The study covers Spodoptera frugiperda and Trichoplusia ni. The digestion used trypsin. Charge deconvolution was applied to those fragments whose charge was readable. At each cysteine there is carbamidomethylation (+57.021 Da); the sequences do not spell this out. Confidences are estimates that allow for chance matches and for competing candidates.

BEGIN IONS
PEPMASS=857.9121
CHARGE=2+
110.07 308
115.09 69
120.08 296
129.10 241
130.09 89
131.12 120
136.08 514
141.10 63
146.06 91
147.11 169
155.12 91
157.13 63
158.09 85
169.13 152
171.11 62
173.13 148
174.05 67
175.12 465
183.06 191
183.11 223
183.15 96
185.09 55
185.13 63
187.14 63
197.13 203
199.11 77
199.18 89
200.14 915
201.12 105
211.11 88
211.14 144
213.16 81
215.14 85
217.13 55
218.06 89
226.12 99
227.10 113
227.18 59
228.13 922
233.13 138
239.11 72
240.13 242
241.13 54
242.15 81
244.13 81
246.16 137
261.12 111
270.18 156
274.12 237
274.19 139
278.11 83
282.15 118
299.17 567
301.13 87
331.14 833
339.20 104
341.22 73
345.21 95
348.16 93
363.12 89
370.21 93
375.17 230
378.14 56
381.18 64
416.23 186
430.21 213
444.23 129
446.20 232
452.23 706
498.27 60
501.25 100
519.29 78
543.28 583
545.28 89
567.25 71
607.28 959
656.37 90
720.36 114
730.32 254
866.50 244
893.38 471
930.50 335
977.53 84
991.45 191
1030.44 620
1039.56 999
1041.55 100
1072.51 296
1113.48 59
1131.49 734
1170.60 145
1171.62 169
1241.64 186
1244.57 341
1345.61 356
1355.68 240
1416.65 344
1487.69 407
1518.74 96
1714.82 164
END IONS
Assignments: H immonium 110.07, Y immonium 136.08, y1-NH3 158.09, y1 175.12, a2 200.14, b2-NH3 211.11, AAT-H2O internal 226.12, b2 228.13, AAT internal 244.13, b3-NH3 282.15, b3 299.17, y2-NH3 348.16, b4 370.21, y3 452.23, y4 567.25, y5 730.32, y6 893.38, y7 1030.44, y8-H2O 1113.48, y8 1131.49, y9 1244.57, y10 1345.61, y11 1416.65, y12 1487.69, precursor 1714.82
Best match: NLAATLTHYYDSW(kyn)R [0.90]
PTMs: oxidation to kynurenine on W13; Elemental formula: C77H111N21O24; Calculated mass: 1713.8111 Da; Precursor error: -0.8 ppm; Intensity explained: 42%; Bonds covered: 11 of 13; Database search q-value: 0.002; Neutral mass: 1713.810 Da